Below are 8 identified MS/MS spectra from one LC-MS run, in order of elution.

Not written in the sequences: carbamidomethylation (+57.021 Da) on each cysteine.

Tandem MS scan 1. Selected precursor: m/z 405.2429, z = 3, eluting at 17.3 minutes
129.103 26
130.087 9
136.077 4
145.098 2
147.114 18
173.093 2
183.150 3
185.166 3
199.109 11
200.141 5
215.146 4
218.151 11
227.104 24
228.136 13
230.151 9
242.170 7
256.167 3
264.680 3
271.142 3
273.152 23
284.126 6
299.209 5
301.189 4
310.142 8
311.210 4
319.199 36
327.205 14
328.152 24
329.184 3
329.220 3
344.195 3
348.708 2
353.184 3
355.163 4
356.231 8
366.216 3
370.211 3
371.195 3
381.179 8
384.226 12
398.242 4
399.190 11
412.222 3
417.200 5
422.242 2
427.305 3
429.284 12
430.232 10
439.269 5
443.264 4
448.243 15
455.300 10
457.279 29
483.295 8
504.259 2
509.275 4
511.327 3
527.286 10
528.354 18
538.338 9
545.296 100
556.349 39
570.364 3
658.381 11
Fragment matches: 147.11 is y1+ +K, 218.15 is y2+ +A, 319.20 is y3+ +T, 448.24 is y4+ +E, 545.30 is y5+ +P, 273.15 is y5++, 658.38 is y6+ +L, 230.15 is b2+ +TK, 344.20 is b4+ +GG, 457.28 is b5+ +I, 556.35 is b6+ +V, 129.10 is y1-H2O+, 130.09 is y1-NH3+, 200.14 is y2-H2O+, 301.19 is y3-H2O+, 430.23 is y4-H2O+, 527.29 is y5-H2O+, 439.27 is b5-H2O+, 538.34 is b6-H2O+, 429.28 is a5+, 528.35 is a6+, 145.10 is int(TA-CO), 173.09 is int(TA), 199.11 is int(PE-CO), 227.10 is int(PE), 228.14 is int(GGI), 310.14 is int(PET-H2O), 327.21 is int(GGIV), 328.15 is int(PET), 356.23 is int(KGGI), 399.19 is int(PETA)
What it could be:
1) TKGGIVLPETAK (prob. 0.99)
Mods: none
Mass error: -0.8 ppm
Organism: Kuenenia stuttgartiensis

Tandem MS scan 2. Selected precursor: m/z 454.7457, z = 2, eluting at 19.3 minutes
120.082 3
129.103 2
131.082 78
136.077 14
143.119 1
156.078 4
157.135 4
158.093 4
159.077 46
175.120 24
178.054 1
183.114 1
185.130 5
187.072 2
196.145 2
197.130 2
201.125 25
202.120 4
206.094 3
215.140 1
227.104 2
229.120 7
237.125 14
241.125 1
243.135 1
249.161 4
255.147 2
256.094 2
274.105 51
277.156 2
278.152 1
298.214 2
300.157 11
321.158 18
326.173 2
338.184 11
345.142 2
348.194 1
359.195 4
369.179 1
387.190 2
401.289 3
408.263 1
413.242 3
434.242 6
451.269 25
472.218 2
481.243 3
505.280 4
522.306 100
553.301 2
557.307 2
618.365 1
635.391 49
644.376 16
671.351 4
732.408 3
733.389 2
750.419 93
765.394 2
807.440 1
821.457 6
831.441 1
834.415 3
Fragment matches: 175.12 is y1+ +R, 338.18 is y2+ +Y, 451.27 is y3+ +L, 522.31 is y4+ +A, 635.39 is y5+ +I, 750.42 is y6+ +D, 821.46 is y7+ +A, 159.08 is b2+ +SA, 274.11 is b3+ +D, 387.19 is b4+ +I, 158.09 is y1-NH3+, 321.16 is y2-NH3+, 434.24 is y3-NH3+, 505.28 is y4-NH3+, 618.37 is y5-NH3+, 732.41 is y6-H2O+, 733.39 is y6-NH3+, 256.09 is b3-H2O+, 369.18 is b4-H2O+, 553.30 is b6-H2O+, 131.08 is a2+, 359.20 is a4+, 157.14 is int(IA-CO), 185.13 is int(IA), 187.07 is int(AD), 201.13 is int(DI-CO), 229.12 is int(DI), 249.16 is int(LY-CO), 277.16 is int(LY), 298.21 is int(IAL), 300.16 is int(ADI), 348.19 is int(ALY), 413.24 is int(DIAL), 136.08 is Imm-Y
What it could be:
1) SADIALYR (prob. 0.99)
Mods: none
Mass error: +0.6 ppm

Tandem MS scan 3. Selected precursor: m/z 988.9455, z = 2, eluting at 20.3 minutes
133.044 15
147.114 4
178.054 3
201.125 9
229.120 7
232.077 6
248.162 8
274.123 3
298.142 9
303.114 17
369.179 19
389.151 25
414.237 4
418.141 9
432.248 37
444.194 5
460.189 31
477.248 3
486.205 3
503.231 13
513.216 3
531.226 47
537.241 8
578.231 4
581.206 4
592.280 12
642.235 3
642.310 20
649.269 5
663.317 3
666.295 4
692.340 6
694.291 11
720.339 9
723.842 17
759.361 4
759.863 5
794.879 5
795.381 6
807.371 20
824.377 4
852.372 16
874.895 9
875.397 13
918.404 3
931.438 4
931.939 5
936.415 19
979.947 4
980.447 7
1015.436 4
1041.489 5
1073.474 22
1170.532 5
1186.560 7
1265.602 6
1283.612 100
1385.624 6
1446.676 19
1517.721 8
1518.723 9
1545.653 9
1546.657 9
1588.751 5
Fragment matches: 147.11 is y1+ +K, 248.16 is y2+ +T, 432.25 is y4+ +PS, 592.28 is y5+ +C, 663.32 is y6+ +A, 720.34 is y7+ +G, 807.37 is y8+ +S, 936.42 is y9+ +E, 1073.47 is y10+ +H, 537.24 is y10++, 1186.56 is y11+ +L, 1283.61 is y12+ +P, 642.31 is y12++, 1446.68 is y13+ +Y, 723.84 is y13++, 1517.72 is y14+ +A, 759.36 is y14++, 1588.75 is y15+ +A, 794.88 is y15++, 874.90 is y16++ +C, 931.44 is y17++ +L, 229.12 is b2+ +DL, 389.15 is b3+ +C, 460.19 is b4+ +A, 531.23 is b5+ +A, 694.29 is b6+ +Y, 1041.49 is b9+ +PLH, 1170.53 is b10+ +E, 1385.62 is b13+ +SGA, 1545.65 is b14+ +C, 414.24 is y4-H2O+, 918.40 is y9-H2O+, 1265.60 is y12-H2O+, 513.22 is b5-H2O+, 201.13 is a2+, 503.23 is a5+, 666.30 is a6+, 979.95 is precursor-H2O++, 980.45 is precursor-NH3++, 232.08 is int(CA), 274.12 is int(LC), 303.11 is int(CAA), 477.25 is int(PLHE), 133.04 is Imm-C(cam), 759.86 is y14++ 13C, 795.38 is y15++ 13C, 875.40 is y16++ 13C, 931.94 is y17++ 13C, 1518.72 is y14+ 13C, 1546.66 is b14+ 13C
What it could be:
1) DLCAAYPLHESGACPSTK (prob. 0.99)
Mods: only the fixed ones
Mass error: -0.2 ppm
Organism: Kuenenia stuttgartiensis

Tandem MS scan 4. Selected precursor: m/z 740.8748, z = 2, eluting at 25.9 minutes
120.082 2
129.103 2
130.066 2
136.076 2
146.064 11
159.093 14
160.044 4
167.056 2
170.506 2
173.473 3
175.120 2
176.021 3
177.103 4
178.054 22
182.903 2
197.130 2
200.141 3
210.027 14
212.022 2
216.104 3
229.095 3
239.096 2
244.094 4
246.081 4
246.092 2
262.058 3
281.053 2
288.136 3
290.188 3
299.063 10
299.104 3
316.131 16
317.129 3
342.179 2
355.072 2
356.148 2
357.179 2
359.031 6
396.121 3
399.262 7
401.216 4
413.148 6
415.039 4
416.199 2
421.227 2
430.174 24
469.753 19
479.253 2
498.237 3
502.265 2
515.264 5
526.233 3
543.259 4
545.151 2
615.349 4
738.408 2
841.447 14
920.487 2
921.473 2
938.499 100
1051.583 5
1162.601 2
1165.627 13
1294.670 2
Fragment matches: 175.12 is y1+ +R, 401.22 is y3+ +PE, 502.27 is y4+ +T, 615.35 is y5+ +L, 841.45 is y7+ +PE, 421.23 is y7++, 938.50 is y8+ +P, 469.75 is y8++, 1051.58 is y9+ +L, 1165.63 is y10+ +N, 1294.67 is y11+ +E, 316.13 is b2+ +WE, 430.17 is b3+ +N, 543.26 is b4+ +L, 920.49 is y8-H2O+, 921.47 is y8-NH3+, 413.15 is b3-NH3+, 526.23 is b4-NH3+, 288.14 is a2+, 515.26 is a4+, 244.09 is int(EN), 357.18 is int(ENL), 159.09 is Imm-W
What it could be:
1) WENLPPELTPER (prob. 0.99)
Mods: none
Mass error: -0.5 ppm
Organism: Kuenenia stuttgartiensis

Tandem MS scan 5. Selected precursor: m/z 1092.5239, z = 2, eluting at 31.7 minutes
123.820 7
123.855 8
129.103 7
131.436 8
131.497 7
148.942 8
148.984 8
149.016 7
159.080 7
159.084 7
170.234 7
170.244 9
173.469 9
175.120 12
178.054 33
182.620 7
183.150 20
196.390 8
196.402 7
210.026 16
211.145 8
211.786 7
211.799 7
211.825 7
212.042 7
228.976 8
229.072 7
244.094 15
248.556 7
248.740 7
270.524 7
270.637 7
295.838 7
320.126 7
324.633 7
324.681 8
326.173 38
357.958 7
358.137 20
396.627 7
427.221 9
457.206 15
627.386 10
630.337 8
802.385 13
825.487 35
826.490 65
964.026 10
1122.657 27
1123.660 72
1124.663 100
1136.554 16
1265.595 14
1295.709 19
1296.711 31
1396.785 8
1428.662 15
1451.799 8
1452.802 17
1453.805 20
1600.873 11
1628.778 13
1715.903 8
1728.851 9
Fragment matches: 175.12 is y1+ +R, 1136.55 is y10+, 1265.60 is y11+ +E, 1428.66 is y12+ +Y, 1628.78 is y14+ +SL, 244.09 is b2+ +NE, 358.14 is b3+ +N, 457.21 is b4+ +V
What it could be:
1) NENVVSLYEGGSNLFWAER (prob. 0.90)
Mods: none
Mass error: +2.2 ppm
Organism: Kuenenia stuttgartiensis

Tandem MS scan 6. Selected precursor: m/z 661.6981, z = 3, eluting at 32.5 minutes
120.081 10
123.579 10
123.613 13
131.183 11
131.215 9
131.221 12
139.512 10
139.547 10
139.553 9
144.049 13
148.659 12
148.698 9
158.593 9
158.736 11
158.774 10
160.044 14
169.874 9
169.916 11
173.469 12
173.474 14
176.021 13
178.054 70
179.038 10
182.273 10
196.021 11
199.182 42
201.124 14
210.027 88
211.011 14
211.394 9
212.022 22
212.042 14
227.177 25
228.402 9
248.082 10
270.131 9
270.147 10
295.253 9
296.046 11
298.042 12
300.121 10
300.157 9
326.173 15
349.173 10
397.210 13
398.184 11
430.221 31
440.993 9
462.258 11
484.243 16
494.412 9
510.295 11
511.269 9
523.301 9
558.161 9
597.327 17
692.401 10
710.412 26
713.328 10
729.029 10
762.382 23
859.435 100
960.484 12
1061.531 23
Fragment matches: 349.17 is y3+ +SDK, 462.26 is y4+ +I, 762.38 is y7+ +GGW, 859.44 is y8+ +P, 430.22 is y8++, 960.48 is y9+ +T, 1061.53 is y10+ +T, 227.18 is b2+ +LL, 710.41 is b7+, 692.40 is b7-H2O+, 199.18 is a2+, 300.12 is int(SPD), 300.16 is int(DIA), 326.17 is int(PDI), 397.21 is int(PDIA), 398.18 is int(PGGW), 510.30 is int(PDIAI), 511.27 is int(PGGWI)
What it could be:
1) LLSPDIAIVTTPGGWISDK (prob. 0.90)
Mods: none
Mass error: +0.0 ppm
Organism: Kuenenia stuttgartiensis

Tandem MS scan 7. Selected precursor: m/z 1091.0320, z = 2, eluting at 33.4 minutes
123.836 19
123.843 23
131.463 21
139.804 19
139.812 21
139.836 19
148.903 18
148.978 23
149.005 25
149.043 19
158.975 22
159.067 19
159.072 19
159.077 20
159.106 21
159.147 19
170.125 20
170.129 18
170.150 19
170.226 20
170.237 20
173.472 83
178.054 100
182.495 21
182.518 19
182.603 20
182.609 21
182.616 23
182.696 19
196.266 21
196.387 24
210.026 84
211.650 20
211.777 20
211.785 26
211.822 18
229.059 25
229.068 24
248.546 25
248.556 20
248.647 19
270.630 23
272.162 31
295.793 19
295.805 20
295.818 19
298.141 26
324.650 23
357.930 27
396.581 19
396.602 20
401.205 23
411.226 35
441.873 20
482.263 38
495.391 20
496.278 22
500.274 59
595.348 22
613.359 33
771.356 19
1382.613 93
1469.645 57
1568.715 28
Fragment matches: 771.36 is y6+, 1382.61 is y12+, 1469.65 is y13+ +S, 1568.72 is y14+ +V, 500.27 is b5+, 613.36 is b6+ +I, 298.14 is b3-H2O+, 411.23 is b4-H2O+, 482.26 is b5-H2O+, 595.35 is b6-H2O+, 272.16 is int(SLA)
What it could be:
1) EVSLAIVSPGNLDDMMQFSK (prob. 0.90)
Mods: none
Mass error: +0.0 ppm
Organism: Kuenenia stuttgartiensis

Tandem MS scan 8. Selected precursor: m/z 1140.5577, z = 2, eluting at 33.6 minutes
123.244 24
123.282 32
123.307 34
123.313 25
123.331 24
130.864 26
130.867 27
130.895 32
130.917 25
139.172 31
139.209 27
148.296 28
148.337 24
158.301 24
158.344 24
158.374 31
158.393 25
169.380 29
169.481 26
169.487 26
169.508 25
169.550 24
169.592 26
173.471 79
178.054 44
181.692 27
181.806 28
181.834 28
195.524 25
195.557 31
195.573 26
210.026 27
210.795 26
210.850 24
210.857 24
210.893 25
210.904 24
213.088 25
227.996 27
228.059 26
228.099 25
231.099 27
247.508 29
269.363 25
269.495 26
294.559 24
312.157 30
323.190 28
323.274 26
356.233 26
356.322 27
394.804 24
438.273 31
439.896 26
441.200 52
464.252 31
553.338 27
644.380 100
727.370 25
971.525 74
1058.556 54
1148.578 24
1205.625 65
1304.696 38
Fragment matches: 644.38 is y5+, 971.53 is y8+ +PTE, 1058.56 is y9+ +S, 1205.63 is y10+ +F, 1304.70 is y11+ +V, 231.10 is b2+ +TE, 213.09 is b2-H2O+
What it could be:
1) TEAPDVESFVFSPTEPLTWK (prob. 0.90)
Mods: none
Mass error: +0.5 ppm

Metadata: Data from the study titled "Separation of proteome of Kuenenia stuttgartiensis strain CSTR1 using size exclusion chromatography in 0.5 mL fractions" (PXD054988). Sample source (organism): Candidatus Kuenenia stuttgartensis. Sample details: run type: fraction series; strain: CSTR1; material: cell extract; extract: size exclusion fraction F17 (0.5 mL); fraction: F17. Protease used: trypsin. The instrument was Orbitrap Fusion, and the fragmentation method was HCD.